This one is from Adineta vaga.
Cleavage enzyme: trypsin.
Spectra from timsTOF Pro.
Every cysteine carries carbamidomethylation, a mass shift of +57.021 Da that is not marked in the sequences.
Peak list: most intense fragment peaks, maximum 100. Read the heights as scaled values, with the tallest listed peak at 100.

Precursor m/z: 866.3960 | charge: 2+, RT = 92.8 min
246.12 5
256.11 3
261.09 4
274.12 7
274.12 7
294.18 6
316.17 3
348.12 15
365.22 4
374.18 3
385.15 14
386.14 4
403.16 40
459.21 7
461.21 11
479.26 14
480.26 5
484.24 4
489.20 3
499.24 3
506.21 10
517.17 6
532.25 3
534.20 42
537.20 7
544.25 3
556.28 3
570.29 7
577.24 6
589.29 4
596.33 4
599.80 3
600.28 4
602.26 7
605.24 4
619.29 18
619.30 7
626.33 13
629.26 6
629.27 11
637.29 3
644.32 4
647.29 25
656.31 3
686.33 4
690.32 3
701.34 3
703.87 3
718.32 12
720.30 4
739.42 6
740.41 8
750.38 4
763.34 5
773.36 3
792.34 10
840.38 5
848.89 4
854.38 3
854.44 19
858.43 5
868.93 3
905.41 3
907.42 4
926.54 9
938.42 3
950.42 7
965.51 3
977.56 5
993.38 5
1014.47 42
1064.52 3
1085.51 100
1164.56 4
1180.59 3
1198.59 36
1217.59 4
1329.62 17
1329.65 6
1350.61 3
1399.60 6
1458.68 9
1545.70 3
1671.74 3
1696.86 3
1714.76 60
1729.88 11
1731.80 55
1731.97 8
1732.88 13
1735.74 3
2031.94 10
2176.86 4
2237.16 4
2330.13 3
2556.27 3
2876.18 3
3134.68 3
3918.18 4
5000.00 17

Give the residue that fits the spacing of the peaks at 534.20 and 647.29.
A difference of 113.09 is observed; it matches leucine or isoleucine (L/I), residue mass 113.08.

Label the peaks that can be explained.
246.12 a2
256.11 b2-H2O
261.09 int(EM)
274.12 b2
294.18 y2
316.17 int(MIA)
348.12 int(SEM)
365.22 y3
374.18 int(EMI)
385.15 b3-H2O
403.16 b3
461.21 int(SEMI)
479.26 y4
506.21 a4
534.20 b4
599.80 y10++
619.29 a5
626.33 y5
629.27 b5-H2O
647.29 b5
656.31 y11-H2O++
690.32 a6
718.32 b6
739.42 y6
773.36 y13++
854.44 y7
993.38 b8
1014.47 y8
1085.51 y9
1180.59 y10-H2O
1198.59 y10
1329.62 y11
1458.68 y12
1545.70 y13
1731.80 precursor

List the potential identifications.
WSEMIACDLFNAFK (high, 99%)

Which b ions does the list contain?
b2, b3, b4, b5, b6 and b8.